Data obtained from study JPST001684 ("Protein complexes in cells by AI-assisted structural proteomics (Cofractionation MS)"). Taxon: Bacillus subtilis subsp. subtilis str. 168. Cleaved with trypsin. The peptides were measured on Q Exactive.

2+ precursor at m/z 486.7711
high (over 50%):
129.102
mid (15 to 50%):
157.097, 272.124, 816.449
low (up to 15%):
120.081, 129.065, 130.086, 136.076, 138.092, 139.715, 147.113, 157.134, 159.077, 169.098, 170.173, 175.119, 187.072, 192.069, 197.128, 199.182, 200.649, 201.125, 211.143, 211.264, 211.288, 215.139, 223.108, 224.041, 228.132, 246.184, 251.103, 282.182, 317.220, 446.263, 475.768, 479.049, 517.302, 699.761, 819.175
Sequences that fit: unidentified
Neutral mass: 971.528 Da